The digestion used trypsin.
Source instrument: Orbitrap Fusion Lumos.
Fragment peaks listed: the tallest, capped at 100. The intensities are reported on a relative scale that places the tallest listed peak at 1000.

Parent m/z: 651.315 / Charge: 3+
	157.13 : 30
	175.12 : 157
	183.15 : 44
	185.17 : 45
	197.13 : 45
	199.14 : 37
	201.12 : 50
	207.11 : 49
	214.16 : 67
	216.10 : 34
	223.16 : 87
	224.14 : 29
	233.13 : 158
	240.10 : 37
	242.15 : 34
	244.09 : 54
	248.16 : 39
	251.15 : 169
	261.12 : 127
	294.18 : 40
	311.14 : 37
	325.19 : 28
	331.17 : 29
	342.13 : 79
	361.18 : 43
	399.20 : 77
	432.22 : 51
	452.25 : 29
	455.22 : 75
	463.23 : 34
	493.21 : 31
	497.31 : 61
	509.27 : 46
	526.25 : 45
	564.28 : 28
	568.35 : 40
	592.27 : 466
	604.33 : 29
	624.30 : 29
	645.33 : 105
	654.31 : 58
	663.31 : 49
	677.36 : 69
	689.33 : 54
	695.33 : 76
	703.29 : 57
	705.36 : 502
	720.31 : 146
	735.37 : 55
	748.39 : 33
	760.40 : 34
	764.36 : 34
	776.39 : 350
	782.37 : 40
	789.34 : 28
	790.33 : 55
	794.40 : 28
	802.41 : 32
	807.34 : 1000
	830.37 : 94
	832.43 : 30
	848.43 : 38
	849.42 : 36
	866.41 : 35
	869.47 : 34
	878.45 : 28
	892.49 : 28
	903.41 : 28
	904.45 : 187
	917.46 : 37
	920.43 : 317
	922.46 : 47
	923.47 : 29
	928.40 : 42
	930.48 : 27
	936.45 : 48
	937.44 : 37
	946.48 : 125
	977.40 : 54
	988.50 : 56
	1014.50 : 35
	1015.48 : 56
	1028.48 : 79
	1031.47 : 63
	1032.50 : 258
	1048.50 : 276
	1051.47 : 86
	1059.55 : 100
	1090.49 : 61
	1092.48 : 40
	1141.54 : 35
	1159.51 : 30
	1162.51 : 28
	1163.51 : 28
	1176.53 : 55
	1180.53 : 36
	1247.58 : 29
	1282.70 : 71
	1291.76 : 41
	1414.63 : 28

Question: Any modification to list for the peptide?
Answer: Yes, it has carbamidomethylation on C13.

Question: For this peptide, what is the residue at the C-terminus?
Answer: It is arginine (R).

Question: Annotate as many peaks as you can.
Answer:
807.34 → y7
705.36 → b6
592.27 → b5
776.39 → b7
920.43 → y8
1048.50 → y9
1032.50 → b9
904.45 → b8
251.15 → b2
175.12 → y1
720.31 → y6
223.16 → a2
342.13 → int PDE
455.22 → int LPDE
677.36 → a6
214.16 → int QI-CO
1031.47 → y9-NH3
654.31 → int PDEIAQ
703.29 → y6-NH3
1015.48 → b9-NH3
790.33 → y7-NH3
1176.53 → y10
432.22 → y4
201.12 → int IS
361.18 → y3
1014.50 → b9-H2O
216.10 → int SQ
242.15 → int QI
463.23 → b4
1159.51 → y10-NH3
1247.58 → y11
624.30 → y11 2+
789.34 → y7-H2O
903.41 → y8-NH3

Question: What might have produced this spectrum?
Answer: HLPDEIAQQISQC[+57.0215]AADR [near certain, 99%]
Probably mixed in: VAPEEHPVLLTEAPLNPK, charge 3, m/z 652.03; its peaks: b5 526.25, y5 568.35, b6 663.31, y12 1291.76